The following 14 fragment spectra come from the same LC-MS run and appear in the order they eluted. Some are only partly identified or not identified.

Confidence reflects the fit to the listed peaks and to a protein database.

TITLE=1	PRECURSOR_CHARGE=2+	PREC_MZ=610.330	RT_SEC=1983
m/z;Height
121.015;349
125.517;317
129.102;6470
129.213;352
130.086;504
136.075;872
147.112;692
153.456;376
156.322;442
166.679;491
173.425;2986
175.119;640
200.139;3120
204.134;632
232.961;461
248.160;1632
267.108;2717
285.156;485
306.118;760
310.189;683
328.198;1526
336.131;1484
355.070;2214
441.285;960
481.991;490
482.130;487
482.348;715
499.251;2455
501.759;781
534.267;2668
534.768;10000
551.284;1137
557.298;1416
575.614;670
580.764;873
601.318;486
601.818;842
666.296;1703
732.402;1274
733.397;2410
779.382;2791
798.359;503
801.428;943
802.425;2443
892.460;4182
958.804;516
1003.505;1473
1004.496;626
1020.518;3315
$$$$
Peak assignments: 147.112 = y1 | 248.160 = y2 | 666.296 = y6 | 779.382 = y7 | 892.460 = y8 | 1020.518 = y9 | 200.139 = b2 | 328.198 = b3 | 441.285 = b4 | 129.102 = y1-H2O | 130.086 = y1-NH3 | 501.759 = y9-H2O^2 | 310.189 = b3-H2O | 601.318 = parent-H2O^2 | 601.818 = parent-NH3^2
First choice: AKQLISSS(fo)ETK
Estimated probability: 0.30
Other candidates: AKQLIS(fo)SSETK (prob. 0.30); AKQLISS(fo)SETK (prob. 0.30)

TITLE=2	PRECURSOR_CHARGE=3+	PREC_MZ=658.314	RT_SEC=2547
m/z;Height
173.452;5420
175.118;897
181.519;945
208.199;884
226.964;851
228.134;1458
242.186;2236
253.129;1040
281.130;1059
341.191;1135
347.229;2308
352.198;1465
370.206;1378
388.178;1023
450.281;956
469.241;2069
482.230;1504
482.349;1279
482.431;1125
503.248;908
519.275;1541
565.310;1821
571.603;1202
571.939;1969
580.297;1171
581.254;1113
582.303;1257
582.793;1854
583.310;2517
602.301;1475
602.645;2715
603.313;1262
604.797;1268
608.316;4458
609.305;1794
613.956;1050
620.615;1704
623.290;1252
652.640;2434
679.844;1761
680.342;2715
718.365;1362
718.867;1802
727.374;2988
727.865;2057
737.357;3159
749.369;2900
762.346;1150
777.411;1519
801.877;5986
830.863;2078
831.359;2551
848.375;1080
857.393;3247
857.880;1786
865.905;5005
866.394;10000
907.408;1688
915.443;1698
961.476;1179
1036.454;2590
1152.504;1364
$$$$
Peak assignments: 347.229 = y3 | 519.275 = y5 | 907.408 = y8 | 1036.454 = y9 | 830.863 = y14^2 | 866.394 = y15^2 | 242.186 = b2 | 450.281 = b4 | 565.310 = b5 | 469.241 = b8^2 | 857.880 = y15-NH3^2 | 652.640 = parent-NH3^3 | 831.359 = y14^2 iso1
First choice: LKAHDEKN[+0.9840]EC[+58.0055]NIGDTVK
Estimated probability: 0.70

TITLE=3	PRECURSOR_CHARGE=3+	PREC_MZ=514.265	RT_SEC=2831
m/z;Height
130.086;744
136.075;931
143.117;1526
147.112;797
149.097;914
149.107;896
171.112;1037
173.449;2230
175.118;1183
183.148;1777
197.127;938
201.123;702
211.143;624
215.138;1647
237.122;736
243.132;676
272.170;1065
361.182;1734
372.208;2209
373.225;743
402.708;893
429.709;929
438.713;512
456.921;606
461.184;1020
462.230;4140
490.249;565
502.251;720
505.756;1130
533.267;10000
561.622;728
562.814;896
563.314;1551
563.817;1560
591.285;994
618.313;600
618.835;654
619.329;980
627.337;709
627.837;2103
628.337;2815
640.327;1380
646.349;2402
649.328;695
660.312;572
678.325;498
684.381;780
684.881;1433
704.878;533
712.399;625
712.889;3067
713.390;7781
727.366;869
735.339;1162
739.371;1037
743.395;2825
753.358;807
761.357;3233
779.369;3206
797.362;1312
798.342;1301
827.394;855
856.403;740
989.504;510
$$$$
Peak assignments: 175.118 = y1 | 361.182 = y3 | 462.230 = y4 | 533.267 = y5 | 646.349 = y6 | 743.395 = y7 | 372.208 = y7^2 | 649.328 = y13^2 | 243.132 = b2 | 628.337 = y6-H2O | 640.327 = y13-H2O^2 | 591.285 = b6-H2O | 678.325 = b7-H2O | 779.369 = b8-H2O | 438.713 = b9-H2O^2 | 989.504 = b10-H2O | 215.138 = a2 | 183.148 = int PI-CO | 211.143 = int PI
First choice: EIAGHTSTPIATGER via the M+1 peak
Estimated probability: 0.99
Mods: none
Molecular formula: C64H106N20O24
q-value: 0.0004

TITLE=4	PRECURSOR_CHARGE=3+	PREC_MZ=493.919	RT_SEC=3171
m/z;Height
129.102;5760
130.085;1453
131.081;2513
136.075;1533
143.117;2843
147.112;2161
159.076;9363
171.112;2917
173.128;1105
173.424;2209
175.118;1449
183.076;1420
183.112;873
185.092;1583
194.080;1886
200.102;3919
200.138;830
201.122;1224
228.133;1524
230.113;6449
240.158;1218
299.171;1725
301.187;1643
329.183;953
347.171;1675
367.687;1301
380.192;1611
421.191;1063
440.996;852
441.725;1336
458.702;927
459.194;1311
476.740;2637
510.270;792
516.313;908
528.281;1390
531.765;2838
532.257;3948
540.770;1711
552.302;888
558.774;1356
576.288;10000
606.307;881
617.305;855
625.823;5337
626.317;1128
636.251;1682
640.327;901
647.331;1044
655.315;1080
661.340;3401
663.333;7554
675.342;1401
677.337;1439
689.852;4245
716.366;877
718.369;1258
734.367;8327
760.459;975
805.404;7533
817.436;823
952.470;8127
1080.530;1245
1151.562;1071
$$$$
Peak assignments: 147.112 = y1 | 606.307 = y5 | 663.333 = y6 | 734.367 = y7 | 367.687 = y7^2 | 805.404 = y8 | 952.470 = y9 | 476.740 = y9^2 | 1080.530 = y10 | 540.770 = y10^2 | 1151.562 = y11 | 576.288 = y11^2 | 625.823 = y12^2 | 661.340 = y13^2 | 689.852 = y14^2 | 159.076 = b2 | 230.113 = b3 | 329.183 = b4 | 528.281 = b6 | 675.342 = b7 | 129.102 = y1-H2O | 130.085 = y1-NH3 | 532.257 = y4-NH3 | 716.366 = y7-H2O | 531.765 = y10-H2O^2 | 617.305 = y12-NH3^2 | 510.270 = b6-H2O | 131.081 = a2 | 301.187 = a4 | 143.117 = int AV-CO | 171.112 = int AV | 200.102 = int AQ | 228.133 = int GAV | 299.171 = int VAQ | 347.171 = int AQF
First choice: TGAVAQFAAGGK(cm)DTK
Estimated probability: 0.50

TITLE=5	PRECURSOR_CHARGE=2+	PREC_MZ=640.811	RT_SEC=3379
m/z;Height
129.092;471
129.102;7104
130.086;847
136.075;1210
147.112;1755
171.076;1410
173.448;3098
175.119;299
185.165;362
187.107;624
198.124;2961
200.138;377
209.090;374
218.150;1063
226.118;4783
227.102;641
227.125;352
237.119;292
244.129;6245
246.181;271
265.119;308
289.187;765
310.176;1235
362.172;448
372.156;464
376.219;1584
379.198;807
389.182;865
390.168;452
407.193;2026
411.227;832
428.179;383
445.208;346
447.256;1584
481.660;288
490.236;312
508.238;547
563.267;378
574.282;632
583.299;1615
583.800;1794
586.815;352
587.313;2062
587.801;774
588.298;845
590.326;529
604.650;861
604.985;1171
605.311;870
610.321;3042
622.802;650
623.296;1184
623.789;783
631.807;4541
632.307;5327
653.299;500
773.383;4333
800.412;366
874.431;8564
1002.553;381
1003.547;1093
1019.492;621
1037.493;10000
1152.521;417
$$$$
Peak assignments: 147.112 = y1 | 218.150 = y2 | 289.187 = y3 | 376.219 = y4 | 447.256 = y5 | 610.321 = y6 | 773.383 = y7 | 874.431 = y8 | 1037.493 = y9 | 583.299 = y10^2 | 244.129 = b2 | 407.193 = b3 | 508.238 = b4 | 129.102 = y1-H2O | 130.086 = y1-NH3 | 200.138 = y2-H2O | 1019.492 = y9-H2O | 226.118 = b2-H2O | 227.102 = b2-NH3 | 389.182 = b3-H2O | 390.168 = b3-NH3 | 653.299 = b5-H2O | 379.198 = a3 | 631.807 = parent-H2O^2 | 265.119 = int YT | 428.179 = int YTY | 136.075 = imm(Y) | 583.800 = y10^2 iso1 | 632.307 = parent-H2O^2 iso1
First choice: N(deam)KYTYYASAAK
Estimated probability: 0.98
Mods: deamidation on N1
Molecular formula: C59H85N13O19
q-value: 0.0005

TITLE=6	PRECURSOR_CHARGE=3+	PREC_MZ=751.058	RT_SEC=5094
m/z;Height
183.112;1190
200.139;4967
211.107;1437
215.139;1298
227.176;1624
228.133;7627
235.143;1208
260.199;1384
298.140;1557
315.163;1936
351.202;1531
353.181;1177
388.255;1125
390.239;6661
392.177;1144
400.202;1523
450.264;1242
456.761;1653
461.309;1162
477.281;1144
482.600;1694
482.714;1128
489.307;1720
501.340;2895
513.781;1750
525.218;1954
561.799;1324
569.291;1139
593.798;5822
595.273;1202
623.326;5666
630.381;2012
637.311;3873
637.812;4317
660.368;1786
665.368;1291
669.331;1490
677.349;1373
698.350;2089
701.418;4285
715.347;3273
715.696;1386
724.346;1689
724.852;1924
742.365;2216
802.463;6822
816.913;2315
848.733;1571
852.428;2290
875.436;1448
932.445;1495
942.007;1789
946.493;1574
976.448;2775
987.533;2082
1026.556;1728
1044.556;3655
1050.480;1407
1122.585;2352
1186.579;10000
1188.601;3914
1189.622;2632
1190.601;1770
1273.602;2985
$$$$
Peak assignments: 260.199 = y2 | 388.255 = y3 | 501.340 = y4 | 630.381 = y5 | 701.418 = y6 | 802.463 = y7 | 987.533 = y9 | 1044.556 = y10 | 1188.601 = y12 | 852.428 = y17^2 | 660.368 = b6 | 724.852 = b15^2 | 456.761 = y8-H2O^2 | 1026.556 = y10-H2O | 513.781 = y10-H2O^2
First choice: FKDGVLTETAGSGGQTAEIQIK via the M+1 peak
Estimated probability: 0.99
Mods: none
Molecular formula: C97H160N26O35
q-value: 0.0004

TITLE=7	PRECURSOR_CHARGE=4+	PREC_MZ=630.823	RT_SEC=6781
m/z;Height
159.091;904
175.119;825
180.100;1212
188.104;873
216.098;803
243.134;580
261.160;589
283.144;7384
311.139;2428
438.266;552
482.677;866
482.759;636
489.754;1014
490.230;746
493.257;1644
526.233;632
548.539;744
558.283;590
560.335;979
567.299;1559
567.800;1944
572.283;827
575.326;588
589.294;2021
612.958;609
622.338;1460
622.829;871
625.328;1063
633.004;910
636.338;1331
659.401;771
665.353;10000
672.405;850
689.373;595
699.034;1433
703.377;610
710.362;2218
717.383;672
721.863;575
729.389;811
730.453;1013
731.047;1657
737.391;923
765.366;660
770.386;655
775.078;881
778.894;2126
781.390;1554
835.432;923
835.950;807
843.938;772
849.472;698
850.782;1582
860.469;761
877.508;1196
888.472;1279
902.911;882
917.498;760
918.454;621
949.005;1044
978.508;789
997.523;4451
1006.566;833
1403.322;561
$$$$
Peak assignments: 175.119 = y1 | 490.230 = y4 | 589.294 = y5 | 717.383 = y6 | 978.508 = y8 | 489.754 = y8^2 | 567.800 = y10^2 | 710.362 = y13^2 | 778.894 = y14^2 | 835.432 = y15^2 | 949.005 = y18^2 | 633.004 = y18^3 | 997.523 = y19^2 | 665.353 = y19^3 | 699.034 = y20^3 | 311.139 = b2 | 526.233 = b4 | 721.863 = b14^2 | 770.386 = y14-NH3^2 | 283.144 = a2 | 188.104 = int NT-CO | 216.098 = int NT | 575.326 = int PGGLLH
First choice: YFNTPGGLLHAVDGVNFKVEEGR via the M+1 peak
Estimated probability: 0.99
Mods: none
Molecular formula: C114H171N31O34
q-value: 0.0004

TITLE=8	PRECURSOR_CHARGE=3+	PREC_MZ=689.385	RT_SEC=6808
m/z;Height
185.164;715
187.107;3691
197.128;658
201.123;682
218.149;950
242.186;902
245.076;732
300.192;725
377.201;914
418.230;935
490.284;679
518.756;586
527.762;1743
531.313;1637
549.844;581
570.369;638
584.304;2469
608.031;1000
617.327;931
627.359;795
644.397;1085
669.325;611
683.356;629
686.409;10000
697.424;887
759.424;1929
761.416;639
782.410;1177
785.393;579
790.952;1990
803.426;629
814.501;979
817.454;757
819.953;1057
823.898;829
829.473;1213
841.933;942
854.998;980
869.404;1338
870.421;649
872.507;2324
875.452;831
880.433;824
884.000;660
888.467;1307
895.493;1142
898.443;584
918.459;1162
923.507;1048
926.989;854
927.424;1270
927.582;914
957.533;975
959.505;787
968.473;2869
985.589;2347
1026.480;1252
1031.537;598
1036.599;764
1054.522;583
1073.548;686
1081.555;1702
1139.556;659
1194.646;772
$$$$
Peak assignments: 377.201 = y3 | 490.284 = y4 | 686.409 = y6 | 872.507 = y7 | 985.589 = y8 | 549.844 = y9^2 | 819.953 = y13^2 | 884.000 = y14^2 | 627.359 = y15^3 | 869.404 = b7 | 968.473 = b8 | 1081.555 = b9 | 1194.646 = b10
First choice: ADIKYYDVILK(cm)PVITEK
Estimated probability: 0.75

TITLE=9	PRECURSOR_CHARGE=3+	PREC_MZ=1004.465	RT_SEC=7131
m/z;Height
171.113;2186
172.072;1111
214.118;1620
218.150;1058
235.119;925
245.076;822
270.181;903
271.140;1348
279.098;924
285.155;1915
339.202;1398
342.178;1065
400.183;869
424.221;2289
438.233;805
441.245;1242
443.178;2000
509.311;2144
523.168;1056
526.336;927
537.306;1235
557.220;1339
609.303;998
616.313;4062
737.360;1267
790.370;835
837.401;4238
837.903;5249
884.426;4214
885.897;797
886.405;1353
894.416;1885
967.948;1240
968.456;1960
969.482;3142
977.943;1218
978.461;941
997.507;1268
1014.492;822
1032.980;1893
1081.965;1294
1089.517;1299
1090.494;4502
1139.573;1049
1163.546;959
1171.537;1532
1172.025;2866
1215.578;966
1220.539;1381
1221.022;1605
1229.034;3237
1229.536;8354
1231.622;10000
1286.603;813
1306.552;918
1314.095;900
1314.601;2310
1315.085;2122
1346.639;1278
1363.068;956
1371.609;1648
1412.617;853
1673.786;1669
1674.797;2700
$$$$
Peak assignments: 218.150 = y2 | 609.303 = y5 | 737.360 = y6 | 884.426 = y7 | 997.507 = y8 | 1231.622 = y10 | 616.313 = y10^2 | 1346.639 = y11 | 1673.786 = y14 | 837.401 = y14^2 | 894.416 = y15^2 | 967.948 = y16^2 | 1171.537 = y19^2 | 1229.034 = y20^2 | 1314.095 = y22^2 | 171.113 = b2 | 270.181 = b3 | 441.245 = b5 | 885.897 = y15-NH3^2 | 1220.539 = y20-NH3^2 | 424.221 = b5-NH3 | 537.306 = b6-NH3 | 172.072 = int NG | 214.118 = int VN | 235.119 = int PH | 245.076 = int DE | 271.140 = int VNG | 279.098 = int DY | 285.155 = int NGI | 400.183 = int NGID | 443.178 = int PETD | 523.168 = int DYDE | 837.903 = y14^2 iso1 | 886.405 = y15-NH3^2 iso1 | 968.456 = y16^2 iso1 | 1229.536 = y20^2 iso1 | 1314.601 = y22^2 iso1 | 1674.797 = y14 iso1
First choice: GIVNGIDYDEFNPETDPHIFQNYNAK via the M+1 peak
Estimated probability: 0.70
Other candidates: GIVNGIDYDEFN(deam)PETDPHIFQNYNAK (prob. 0.20); GIVN(deam)GIDYDEFNPETDPHIFQNYNAK (prob. 0.10)

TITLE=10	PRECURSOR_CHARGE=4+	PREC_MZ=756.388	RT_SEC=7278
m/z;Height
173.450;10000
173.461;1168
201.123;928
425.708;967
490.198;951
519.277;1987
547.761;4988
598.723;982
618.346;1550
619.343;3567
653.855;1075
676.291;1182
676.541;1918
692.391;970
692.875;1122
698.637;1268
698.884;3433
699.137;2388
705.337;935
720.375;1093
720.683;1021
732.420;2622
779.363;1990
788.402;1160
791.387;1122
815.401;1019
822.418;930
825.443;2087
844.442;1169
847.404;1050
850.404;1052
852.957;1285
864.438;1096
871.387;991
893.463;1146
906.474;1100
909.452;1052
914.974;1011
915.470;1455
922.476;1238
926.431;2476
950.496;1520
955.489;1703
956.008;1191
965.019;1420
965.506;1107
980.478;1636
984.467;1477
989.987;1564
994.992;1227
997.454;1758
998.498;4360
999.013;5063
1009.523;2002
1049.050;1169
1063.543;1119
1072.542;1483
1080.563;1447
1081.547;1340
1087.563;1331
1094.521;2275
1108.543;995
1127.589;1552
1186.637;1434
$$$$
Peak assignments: 519.277 = y5 | 618.346 = y6 | 779.363 = y7 | 926.431 = y8 | 997.454 = y9 | 1094.521 = y10 | 547.761 = y10^2 | 490.198 = b4 | 1087.563 = b9 | 864.438 = b15^2 | 914.974 = b16^2 | 1080.563 = y20-NH3^2 | 906.474 = b16-NH3^2 | 955.489 = b17-H2O^2 | 956.008 = b17-NH3^2 | 915.470 = b16^2 iso1
First choice: M[+15.9949]NDIIKNIEAAQLKETVPAFC[+58.0055]VGDTVK via the M+1 peak
Estimated probability: 0.85

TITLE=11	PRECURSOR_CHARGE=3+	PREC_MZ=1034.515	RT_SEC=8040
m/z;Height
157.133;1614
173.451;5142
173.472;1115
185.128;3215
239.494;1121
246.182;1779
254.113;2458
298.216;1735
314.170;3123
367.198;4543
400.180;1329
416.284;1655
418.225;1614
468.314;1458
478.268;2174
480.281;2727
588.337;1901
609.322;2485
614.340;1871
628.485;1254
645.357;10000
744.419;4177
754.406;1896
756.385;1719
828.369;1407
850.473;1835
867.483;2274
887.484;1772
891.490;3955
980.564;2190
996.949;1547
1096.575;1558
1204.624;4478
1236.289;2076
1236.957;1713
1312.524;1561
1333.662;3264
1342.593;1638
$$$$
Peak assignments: 246.182 = y2 | 416.284 = y4 | 588.337 = y6 | 645.357 = y7 | 744.419 = y8 | 891.490 = y9 | 1204.624 = y12 | 1333.662 = y13 | 185.128 = b2 | 298.216 = b3 | 468.314 = b5 | 754.406 = b8 | 867.483 = b9 | 980.564 = b10 | 314.170 = y7-H2O^2 | 850.473 = b9-NH3 | 157.133 = a2 | 400.180 = int AVDN
First choice: IALAVDNGILGYEM(ox)YQEGQQFVGGDGIVK via the M+1 peak
Estimated probability: 0.99
Mods: oxidation on M14
Molecular formula: C138H214N34O45S
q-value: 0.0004

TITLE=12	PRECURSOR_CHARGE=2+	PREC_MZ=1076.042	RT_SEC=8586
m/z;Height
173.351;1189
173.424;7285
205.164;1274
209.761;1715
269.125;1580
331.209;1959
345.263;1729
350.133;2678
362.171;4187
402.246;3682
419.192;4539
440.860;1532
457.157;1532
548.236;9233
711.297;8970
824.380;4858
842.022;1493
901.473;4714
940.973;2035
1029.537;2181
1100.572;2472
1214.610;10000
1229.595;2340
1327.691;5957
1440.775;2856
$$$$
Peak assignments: 331.209 = y3 | 402.246 = y4 | 901.473 = y9 | 1029.537 = y10 | 1100.572 = y11 | 1214.610 = y12 | 1327.691 = y13 | 1440.775 = y14 | 362.171 = b3 | 419.192 = b4 | 548.236 = b5 | 711.297 = b6 | 824.380 = b7 | 350.133 = int YGE
First choice: (fo)-GIYGEYLINAQGEDVVAGVR
Estimated probability: 0.90
Mods: formylation on the N-terminus
Molecular formula: C95H147N25O32
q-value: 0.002

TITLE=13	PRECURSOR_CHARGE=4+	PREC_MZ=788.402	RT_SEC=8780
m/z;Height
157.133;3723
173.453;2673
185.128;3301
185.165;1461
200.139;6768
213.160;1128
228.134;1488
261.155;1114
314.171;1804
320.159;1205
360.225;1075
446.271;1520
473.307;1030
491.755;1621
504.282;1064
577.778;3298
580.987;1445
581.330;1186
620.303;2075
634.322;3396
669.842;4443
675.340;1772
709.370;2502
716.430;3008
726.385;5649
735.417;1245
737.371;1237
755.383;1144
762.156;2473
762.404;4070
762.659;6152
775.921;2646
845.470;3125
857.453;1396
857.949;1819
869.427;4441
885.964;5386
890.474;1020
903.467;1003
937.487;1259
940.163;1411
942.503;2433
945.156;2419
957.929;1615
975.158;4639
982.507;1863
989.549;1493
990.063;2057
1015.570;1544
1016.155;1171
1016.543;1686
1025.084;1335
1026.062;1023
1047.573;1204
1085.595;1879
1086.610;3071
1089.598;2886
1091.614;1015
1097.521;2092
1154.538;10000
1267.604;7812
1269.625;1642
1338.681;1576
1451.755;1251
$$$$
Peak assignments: 446.271 = y4 | 675.340 = y6 | 869.427 = y8 | 982.507 = y9 | 491.755 = y9^2 | 1097.521 = y10 | 1154.538 = y11 | 577.778 = y11^2 | 634.322 = y12^2 | 1338.681 = y13 | 669.842 = y13^2 | 1451.755 = y14 | 726.385 = y14^2 | 775.921 = y15^2 | 857.453 = y16^2 | 885.964 = y17^2 | 942.503 = y18^2 | 975.158 = y28^3 | 228.134 = b2 | 1267.604 = b12 | 200.139 = a2 | 157.133 = int LA-CO | 185.128 = int LA | 185.165 = int VL-CO | 213.160 = int VL | 320.159 = int GYV | 857.949 = y16^2 iso1
First choice: NIDTIDRN(-nh3)GDGIIGYVLAIGDIGHNDSIAR
Estimated probability: 0.30

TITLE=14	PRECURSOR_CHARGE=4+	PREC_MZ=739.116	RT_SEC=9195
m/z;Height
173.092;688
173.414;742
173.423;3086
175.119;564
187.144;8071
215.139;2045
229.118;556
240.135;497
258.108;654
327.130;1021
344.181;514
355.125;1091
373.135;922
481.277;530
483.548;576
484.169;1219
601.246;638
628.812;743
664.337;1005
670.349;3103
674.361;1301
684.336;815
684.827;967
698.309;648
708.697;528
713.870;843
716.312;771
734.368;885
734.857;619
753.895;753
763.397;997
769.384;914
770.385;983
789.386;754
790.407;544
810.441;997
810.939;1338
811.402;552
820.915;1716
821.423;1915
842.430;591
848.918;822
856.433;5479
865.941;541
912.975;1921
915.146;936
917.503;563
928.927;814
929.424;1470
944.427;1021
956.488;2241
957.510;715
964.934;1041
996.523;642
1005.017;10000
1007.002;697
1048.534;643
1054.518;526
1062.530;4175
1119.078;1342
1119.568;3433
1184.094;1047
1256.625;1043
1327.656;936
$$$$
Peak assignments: 175.119 = y1 | 674.361 = y5 | 789.386 = y6 | 1048.534 = y8 | 1119.568 = y9 | 1256.625 = y10 | 628.812 = y10^2 | 1327.656 = y11 | 664.337 = y11^2 | 713.870 = y12^2 | 763.397 = y13^2 | 820.915 = y14^2 | 856.433 = y15^2 | 912.975 = y16^2 | 956.488 = y17^2 | 1005.017 = y18^2 | 670.349 = y18^3 | 1062.530 = y19^2 | 708.697 = y19^3 | 1119.078 = y20^2 | 215.139 = b2 | 344.181 = b3 | 716.312 = b7 | 944.427 = b9 | 996.523 = y18-NH3^2 | 698.309 = b7-H2O | 187.144 = a2 | 734.368 = parent-H2O^4 | 229.118 = int LD | 258.108 = int GAE | 373.135 = int EDGA | 821.423 = y14^2 iso1
First choice: TIEDGAELDPSIADVVAHAMKDWAIER via the M+1 peak
Estimated probability: 0.99
Mods: none
Molecular formula: C128H202N34O44S
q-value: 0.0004

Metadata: Recorded for this sample: material: cell lysate; treatment: vehicle (DMSO); time: 4 h. Protein digestion was performed with trypsin. Instrument: Orbitrap Fusion.